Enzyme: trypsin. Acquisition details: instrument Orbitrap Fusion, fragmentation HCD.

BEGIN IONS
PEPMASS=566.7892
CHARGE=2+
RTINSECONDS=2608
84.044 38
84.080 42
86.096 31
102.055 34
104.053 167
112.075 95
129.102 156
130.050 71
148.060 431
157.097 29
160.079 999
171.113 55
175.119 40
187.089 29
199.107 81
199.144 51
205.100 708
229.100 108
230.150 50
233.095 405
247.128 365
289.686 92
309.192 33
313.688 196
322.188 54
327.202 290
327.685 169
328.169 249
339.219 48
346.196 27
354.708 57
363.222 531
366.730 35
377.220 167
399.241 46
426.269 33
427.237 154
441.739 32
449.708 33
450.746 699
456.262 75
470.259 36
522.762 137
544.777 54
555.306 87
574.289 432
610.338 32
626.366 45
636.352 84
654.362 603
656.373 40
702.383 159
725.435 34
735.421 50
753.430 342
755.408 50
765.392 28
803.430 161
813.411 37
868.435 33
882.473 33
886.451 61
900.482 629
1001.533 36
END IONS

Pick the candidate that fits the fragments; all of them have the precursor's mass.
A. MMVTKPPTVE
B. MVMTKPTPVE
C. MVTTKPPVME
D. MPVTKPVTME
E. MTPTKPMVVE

It is E, MTPTKPMVVE.

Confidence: high, 99%
Explained peaks:
148.06 → y1+ +E
247.13 → y2+ +V
346.20 → y3+ +V
574.29 → y5+ +PM
702.38 → y6+ +K
803.43 → y7+ +T
900.48 → y8+ +P
450.75 → y8++
1001.53 → y9+ +T
233.10 → b2+ +MT
886.45 → b8+
130.05 → y1-H2O+
882.47 → y8-H2O+
441.74 → y8-H2O++
868.44 → b8-H2O+
205.10 → a2+
171.11 → int. TP-CO
199.11 → int. TP
199.14 → int. VV
229.10 → int. PM
230.15 → int. TK
309.19 → int. PTK-H2O
327.20 → int. PTK
328.17 → int. PMV
427.24 → int. PMVV
456.26 → int. KPMV
654.36 → int. PTKPMV
84.04 → imm. E-H2O
84.08 → imm. K-NH3
102.06 → imm. E
104.05 → imm. M